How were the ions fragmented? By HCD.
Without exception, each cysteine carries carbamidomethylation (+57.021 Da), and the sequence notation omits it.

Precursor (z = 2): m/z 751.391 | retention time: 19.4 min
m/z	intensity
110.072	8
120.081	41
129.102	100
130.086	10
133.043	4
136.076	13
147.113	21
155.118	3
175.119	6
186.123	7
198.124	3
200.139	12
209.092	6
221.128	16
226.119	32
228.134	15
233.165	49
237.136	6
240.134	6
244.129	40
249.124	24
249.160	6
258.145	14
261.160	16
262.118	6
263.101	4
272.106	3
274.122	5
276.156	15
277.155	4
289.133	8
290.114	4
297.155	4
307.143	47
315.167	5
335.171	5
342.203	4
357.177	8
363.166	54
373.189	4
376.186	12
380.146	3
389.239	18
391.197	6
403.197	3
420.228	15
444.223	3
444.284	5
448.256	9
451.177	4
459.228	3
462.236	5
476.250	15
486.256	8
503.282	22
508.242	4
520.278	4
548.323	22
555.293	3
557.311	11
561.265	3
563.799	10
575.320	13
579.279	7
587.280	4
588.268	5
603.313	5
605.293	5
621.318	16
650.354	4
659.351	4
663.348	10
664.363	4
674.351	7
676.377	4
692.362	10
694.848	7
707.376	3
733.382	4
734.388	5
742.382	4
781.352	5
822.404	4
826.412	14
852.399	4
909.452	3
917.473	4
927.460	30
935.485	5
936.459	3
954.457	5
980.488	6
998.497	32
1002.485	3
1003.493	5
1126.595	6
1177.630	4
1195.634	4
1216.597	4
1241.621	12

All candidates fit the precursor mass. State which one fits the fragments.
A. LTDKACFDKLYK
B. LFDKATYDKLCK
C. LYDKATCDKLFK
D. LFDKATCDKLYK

B, that is, LFDKATYDKLCK.

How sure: 99%
Assignments: 147.11: y1+ +K, 307.14: y2+ +C, 420.23: y3+ +L, 548.32: y4+ +K, 663.35: y5+ +D, 826.41: y6+ +Y, 927.46: y7+ +T, 998.50: y8+ +A, 1126.60: y9+ +K, 563.80: y9++, 1241.62: y10+ +D, 621.32: y10++, 694.85: y11++ +F, 261.16: b2+ +LF, 376.19: b3+ +D, 575.32: b5+ +KA, 954.46: b8+ +TYD, 1195.63: b10+ +KL, 129.10: y1-H2O+, 130.09: y1-NH3+, 289.13: y2-H2O+, 290.11: y2-NH3+, 403.20: y3-NH3+, 909.45: y7-H2O+, 980.49: y8-H2O+, 557.31: b5-H2O+, 822.40: b7-NH3+, 1177.63: b10-H2O+, 233.17: a2+, 742.38: p-H2O++, 200.14: int(KA), 244.13: int(DK), 263.10: int(FD), 274.12: int(LC), 315.17: int(DKA), 380.15: int(TYD), 391.20: int(FDK), 462.24: int(FDKA), 508.24: int(TYDK), 520.28: int(YDKL), 120.08: imm F, 133.04: imm C(cam), 136.08: imm Y